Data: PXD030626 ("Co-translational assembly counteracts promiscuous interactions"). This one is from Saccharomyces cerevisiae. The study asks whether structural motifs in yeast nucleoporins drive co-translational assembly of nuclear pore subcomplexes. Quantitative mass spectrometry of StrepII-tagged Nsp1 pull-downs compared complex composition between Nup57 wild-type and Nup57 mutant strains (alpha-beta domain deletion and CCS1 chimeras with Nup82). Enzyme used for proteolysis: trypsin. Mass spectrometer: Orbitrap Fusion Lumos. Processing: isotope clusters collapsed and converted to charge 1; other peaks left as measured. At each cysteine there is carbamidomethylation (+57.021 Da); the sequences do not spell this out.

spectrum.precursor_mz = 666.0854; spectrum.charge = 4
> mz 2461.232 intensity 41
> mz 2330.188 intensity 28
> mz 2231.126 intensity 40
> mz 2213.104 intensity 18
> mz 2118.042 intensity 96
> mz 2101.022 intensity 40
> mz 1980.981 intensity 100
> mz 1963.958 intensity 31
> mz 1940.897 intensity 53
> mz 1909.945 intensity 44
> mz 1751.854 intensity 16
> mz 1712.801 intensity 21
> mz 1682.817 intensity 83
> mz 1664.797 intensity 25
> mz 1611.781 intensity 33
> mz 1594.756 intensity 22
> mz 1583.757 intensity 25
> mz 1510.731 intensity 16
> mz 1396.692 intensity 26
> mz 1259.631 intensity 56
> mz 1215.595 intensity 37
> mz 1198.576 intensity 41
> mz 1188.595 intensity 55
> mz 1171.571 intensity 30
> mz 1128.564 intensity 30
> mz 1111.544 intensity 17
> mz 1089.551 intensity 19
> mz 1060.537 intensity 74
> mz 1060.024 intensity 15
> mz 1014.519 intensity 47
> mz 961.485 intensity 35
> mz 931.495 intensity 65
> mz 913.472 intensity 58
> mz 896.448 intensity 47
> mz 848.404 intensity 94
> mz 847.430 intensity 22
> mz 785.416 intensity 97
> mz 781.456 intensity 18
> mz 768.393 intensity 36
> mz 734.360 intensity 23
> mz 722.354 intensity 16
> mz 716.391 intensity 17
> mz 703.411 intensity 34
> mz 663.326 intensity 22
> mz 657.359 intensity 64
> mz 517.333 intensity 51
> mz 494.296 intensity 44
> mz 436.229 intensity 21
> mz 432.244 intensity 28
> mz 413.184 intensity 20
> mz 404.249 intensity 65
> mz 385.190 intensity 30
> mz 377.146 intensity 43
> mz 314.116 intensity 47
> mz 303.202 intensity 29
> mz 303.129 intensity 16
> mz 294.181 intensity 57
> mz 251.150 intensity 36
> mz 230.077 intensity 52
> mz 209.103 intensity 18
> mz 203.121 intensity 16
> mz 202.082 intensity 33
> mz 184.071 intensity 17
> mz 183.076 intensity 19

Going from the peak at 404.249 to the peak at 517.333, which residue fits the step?
Difference 113.084, in line with leucine or isoleucine (L/I) (residue mass 113.084).

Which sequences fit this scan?
EAMVIHANIATNHAQEGGNWLTGVK
Confidence: near certain, 99%
Other candidates: n/a

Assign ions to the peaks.
b2-H2O: 183.076
HA internal: 209.103
IH internal: 251.150
y3: 303.202
b3-H2O: 314.116
y4: 404.249
b4-H2O: 413.184
IHAN internal: 436.229
y5: 517.333
b6-H2O: 663.326
y6: 703.411
b7-H2O: 734.360
b8-H2O: 848.404
y9: 931.495
b9-H2O: 961.485
y10: 1060.537
y11-NH3: 1171.571
y11: 1188.595
y12: 1259.631
y13: 1396.692
y14: 1510.731
b15-H2O: 1583.757
y15-NH3: 1594.756
y15: 1611.781
y16-H2O: 1664.797
y16: 1682.817
b16-H2O: 1712.801
y18: 1909.945
b19-H2O: 1940.897
y19-NH3: 1963.958
y19: 1980.981
y20-NH3: 2101.022
y20: 2118.042
y21-H2O: 2213.104
y21: 2231.126
y22: 2330.188
y23: 2461.232

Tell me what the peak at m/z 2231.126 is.
m/z 2231.126 represents y21, namely the last 21 residues (IHANIATNHAQEGGNWLTGVK), charge 1+.

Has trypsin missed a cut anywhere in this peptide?
No missed sites.

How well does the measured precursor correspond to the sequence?
The calculated value is m/z 666.0855, and the resulting error is -0.2 ppm.